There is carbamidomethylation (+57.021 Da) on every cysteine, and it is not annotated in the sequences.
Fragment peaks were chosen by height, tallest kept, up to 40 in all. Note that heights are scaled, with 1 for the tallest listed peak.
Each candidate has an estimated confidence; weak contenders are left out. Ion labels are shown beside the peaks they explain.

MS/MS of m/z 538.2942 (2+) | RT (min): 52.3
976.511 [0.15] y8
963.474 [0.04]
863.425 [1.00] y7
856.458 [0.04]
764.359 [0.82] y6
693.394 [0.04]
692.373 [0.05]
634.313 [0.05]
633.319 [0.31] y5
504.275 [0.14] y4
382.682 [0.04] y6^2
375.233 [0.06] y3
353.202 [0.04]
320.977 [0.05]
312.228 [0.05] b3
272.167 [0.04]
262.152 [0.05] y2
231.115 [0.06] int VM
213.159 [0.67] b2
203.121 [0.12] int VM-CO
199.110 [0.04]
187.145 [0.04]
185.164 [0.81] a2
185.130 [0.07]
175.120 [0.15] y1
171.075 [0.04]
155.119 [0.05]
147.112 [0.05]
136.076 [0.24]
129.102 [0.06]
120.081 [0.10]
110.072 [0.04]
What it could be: {"VLVMEEISR": 0.99}
Chemical formula: C46H82N12O15S | Monoisotopic mass: 1074.5743 Da | Mass error: -0.4 ppm | Share of listed intensity explained: 80% | Source protein: Isovaleryl-CoA dehydrogenase, mitochondrial (IVD, P26440) | Residues: 112-120 | Neutral mass: 1074.574 Da | Termini: one end was not made by the enzyme | Order not fixed by the main ion series: none

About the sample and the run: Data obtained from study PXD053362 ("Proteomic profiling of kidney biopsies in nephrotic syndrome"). The sample was obtained from Homo sapiens. The sample: material: laser-microdissected kidney biopsy tissue (FFPE); clinical group: idiopathic nephrotic syndrome. The digest was prepared with trypsin. MS/MS on Orbitrap Exploris 480, fragmentation by HCD.